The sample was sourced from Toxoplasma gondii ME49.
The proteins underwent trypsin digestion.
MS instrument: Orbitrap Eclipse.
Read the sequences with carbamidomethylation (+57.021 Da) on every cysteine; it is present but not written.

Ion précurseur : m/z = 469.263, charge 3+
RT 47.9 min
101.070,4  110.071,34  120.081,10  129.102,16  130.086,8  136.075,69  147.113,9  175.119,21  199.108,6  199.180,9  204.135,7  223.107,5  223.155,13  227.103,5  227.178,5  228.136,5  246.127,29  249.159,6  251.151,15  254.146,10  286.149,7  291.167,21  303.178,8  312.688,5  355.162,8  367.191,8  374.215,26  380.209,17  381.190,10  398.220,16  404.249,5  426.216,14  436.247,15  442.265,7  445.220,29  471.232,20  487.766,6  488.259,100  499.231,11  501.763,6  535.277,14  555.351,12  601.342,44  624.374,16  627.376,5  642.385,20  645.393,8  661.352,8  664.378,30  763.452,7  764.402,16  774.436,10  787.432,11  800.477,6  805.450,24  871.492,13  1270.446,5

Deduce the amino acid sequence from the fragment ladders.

Precursor neutral mass is 1404.767 Da (m/z 469.263, charge state 3+).

Reading from the C-terminal end, the y series starts at water plus a proton (19.018):
y1 175.119: +156.101 = R
y2 303.178: +128.059 = Q
y3 374.215: +71.037 = A
y4 488.259: +114.044 = N
y5 601.342: +113.083 = L/I
y6 764.402: +163.060 = Y
Remainder from the last y ion to MH+: 641.37 = a gap that this step does not resolve

Beginning at a proton (1.007), read the b ions from the N-terminus:
b ion 442.265: +441.258 = a gap that this step does not resolve
b ion 555.351: +113.086 = L/I
b ion 642.385: +87.034 = S
b ion 805.450: +163.065 = Y

These singly charged ions give only part of the sequence: [441.258 Da]LSYLNAQR. L is written for L/I.

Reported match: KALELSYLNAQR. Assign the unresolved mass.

441.258 Da is KALE, whose residues add up to 441.259.
Peptide mass: 1404.773 Da (calculated).

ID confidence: 99%
Peak assignments: 488.259 [y4+], 136.075 [imm(Y)], 601.342 [y5+], 374.215 [y3+], 805.450 [b7+], 175.119 [y1+], 642.385 [b6+], 471.232 [y4-NH3+], 764.402 [y6+], 624.374 [b6-H2O+], 426.216 [y7++], 555.351 [b5+], 787.432 [b7-H2O+], 303.178 [y2+], 442.265 [b4+], 286.149 [y2-NH3+], 228.136 [int. LN], 312.688 [b6-H2O++], 101.070 [imm(Q)]
Further peaks fit a co-eluting peptide: HLFHPEQLISGK [z=3] - 147.113 [y1+], 204.135 [y2+], 251.151 [b2+], 291.167 [y3+], 398.220 [b3+], 404.249 [y4+], 535.277 [b4+], 645.393 [y6+], 774.436 [y7+], 871.492 [y8+]